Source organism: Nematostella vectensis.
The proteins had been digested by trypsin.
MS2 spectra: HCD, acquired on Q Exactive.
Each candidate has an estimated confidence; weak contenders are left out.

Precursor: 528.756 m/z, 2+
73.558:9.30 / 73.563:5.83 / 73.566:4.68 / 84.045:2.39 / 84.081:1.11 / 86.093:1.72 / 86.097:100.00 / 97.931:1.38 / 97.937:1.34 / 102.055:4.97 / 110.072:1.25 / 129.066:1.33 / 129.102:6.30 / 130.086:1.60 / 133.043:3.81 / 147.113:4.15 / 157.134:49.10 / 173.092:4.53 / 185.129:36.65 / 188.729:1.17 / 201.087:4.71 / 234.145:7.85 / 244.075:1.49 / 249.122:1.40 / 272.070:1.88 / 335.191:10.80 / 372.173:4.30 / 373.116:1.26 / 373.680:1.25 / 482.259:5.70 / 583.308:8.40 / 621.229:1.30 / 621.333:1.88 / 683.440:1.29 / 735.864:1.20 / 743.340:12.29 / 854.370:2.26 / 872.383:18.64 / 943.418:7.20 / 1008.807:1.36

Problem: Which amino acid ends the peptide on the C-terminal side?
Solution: Lysine [K].

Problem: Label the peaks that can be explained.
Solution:
147.113 y1+ +K
234.145 y2+ +S
335.191 y3+ +T
482.259 y4+ +F
583.308 y5+ +T
743.340 y6+ +C(+57.02)
372.173 y6++
872.383 y7+ +E
943.418 y8+ +A
185.129 b2+ +LA
129.102 y1-H2O+
130.086 y1-NH3+
854.370 y7-H2O+
157.134 a2+
173.092 int AE-CO
201.087 int AE
249.122 int TF
84.045 imm. E-H2O
84.081 imm. K-NH3
86.097 imm. L/I
102.055 imm. E
133.043 imm. C(cam)

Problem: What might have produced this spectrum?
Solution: LAEC(+57.02)TFTSK (99%)

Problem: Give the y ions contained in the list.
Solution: y1, y2, y3, y4, y5, y6, y7 and y8.